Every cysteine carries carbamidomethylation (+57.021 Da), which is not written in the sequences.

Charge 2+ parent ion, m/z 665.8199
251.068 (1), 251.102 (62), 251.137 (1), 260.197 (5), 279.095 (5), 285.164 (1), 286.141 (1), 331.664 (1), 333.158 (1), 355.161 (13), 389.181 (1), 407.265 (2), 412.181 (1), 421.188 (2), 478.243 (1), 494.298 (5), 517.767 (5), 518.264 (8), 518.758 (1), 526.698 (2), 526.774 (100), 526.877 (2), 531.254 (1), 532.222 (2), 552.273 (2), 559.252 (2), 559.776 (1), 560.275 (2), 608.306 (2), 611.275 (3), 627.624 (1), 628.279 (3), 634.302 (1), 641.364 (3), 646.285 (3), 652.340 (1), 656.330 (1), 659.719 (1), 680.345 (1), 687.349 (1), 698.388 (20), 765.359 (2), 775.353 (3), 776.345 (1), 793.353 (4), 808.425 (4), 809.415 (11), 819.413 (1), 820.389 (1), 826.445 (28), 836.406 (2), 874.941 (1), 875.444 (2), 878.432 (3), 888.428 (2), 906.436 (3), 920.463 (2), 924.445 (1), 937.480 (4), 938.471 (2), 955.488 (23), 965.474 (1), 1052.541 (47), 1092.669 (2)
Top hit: DYPEQGFSFIK [secure, 99%]
Formula: C63H87N13O19
Monoisotopic mass: 1329.6241 Da
Mass error: +0.8 ppm
Intensity explained: 83%
Backbone bonds with an ion: 9 of 10
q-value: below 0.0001
Stretches of unproven order: I10-K11
Fragment ions:
251.068 1 ?
251.102 62 a2
251.137 1 ?
260.197 5 y2
279.095 5 b2
285.164 1 ?
286.141 1 ?
331.664 1 ?
333.158 1 int QGF
355.161 13 int PEQ
389.181 1 ?
407.265 2 y3
412.181 1 int PEQG
421.188 2 ?
478.243 1 y8++
494.298 5 y4
517.767 5 y9-H2O++
518.264 8 y9-NH3++
518.758 1 ?
526.698 2 ?
526.774 100 y9++
526.877 2 ?
531.254 1 ?
532.222 2 ?
552.273 2 ?
559.252 2 int PEQGF
559.776 1 ?
560.275 2 ?
608.306 2 y10++
611.275 3 ?
627.624 1 ?
628.279 3 ?
634.302 1 ?
641.364 3 y5
646.285 3 int PEQGFS
652.340 1 ?
656.330 1 ?
659.719 1 ?
680.345 1 ?
687.349 1 ?
698.388 20 y6
765.359 2 ?
775.353 3 ?
776.345 1 ?
793.353 4 ?
808.425 4 ?
809.415 11 y7-NH3
819.413 1 ?
820.389 1 ?
826.445 28 y7
836.406 2 ?
874.941 1 ?
875.444 2 ?
878.432 3 ?
888.428 2 ?
906.436 3 ?
920.463 2 ?
924.445 1 ?
937.480 4 y8-H2O
938.471 2 y8-NH3
955.488 23 y8
965.474 1 ?
1052.541 47 y9
1092.669 2 ?

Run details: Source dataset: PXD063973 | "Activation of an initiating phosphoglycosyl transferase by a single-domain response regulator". Sample from Myxococcus xanthus DK 1622. Sample details: strain: DK1622 background; material: cells. Protease: trypsin. Tandem mass spectra were obtained on Orbitrap Exploris 480 by means of HCD fragmentation.